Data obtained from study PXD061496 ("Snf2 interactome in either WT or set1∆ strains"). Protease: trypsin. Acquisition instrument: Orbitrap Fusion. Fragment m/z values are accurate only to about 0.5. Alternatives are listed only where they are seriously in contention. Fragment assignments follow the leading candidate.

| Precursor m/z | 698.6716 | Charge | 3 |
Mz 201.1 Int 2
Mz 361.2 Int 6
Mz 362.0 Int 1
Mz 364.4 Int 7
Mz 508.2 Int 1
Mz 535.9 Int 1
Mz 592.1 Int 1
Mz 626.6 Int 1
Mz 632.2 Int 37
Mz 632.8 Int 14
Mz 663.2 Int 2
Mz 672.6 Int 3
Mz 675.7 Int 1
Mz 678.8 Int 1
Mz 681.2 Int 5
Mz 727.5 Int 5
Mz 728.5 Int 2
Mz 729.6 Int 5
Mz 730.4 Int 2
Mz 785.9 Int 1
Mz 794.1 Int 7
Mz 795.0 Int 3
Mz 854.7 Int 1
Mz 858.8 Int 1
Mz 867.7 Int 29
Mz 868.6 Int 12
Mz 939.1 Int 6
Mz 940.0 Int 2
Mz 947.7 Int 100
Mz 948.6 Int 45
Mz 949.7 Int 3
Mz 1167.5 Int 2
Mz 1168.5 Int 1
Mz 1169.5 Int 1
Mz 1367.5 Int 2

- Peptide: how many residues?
  17 residues in total.

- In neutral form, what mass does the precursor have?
  2092.993 Da, where the mass equals 3 times (m/z − 1.00728).

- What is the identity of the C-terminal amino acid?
  Lysine, symbol K.

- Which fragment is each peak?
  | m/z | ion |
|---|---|
| 727.5 | y6 |
| 364.4 | y6(2+) |
| 672.6 | y11(2+) |
| 729.6 | y12(2+) +N |
| 794.1 | y13(2+) +E |
| 867.7 | y14(2+) +F |
| 947.7 | y15(2+) +C(+57.02) |
| 632.2 | y15(3+) |
| 201.1 | b2 +SI |
| 361.2 | b3 +C(+57.02) |
| 508.2 | b4 +F |
| 1367.5 | b11 |
| 362.0 | b3 13C |
| 728.5 | y6 13C |

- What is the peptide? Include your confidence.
  SIC(+57.02)FENC(+57.02)LNNDPEILKK
Confidence: very strong, 99%

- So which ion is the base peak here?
  The peak at m/z 947.7 is assigned to y15(2+), which represents the last 15 residues (CFENCLNNDPEILKK), charge 2+.

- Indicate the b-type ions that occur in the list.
  b2, b3, b4 and b11.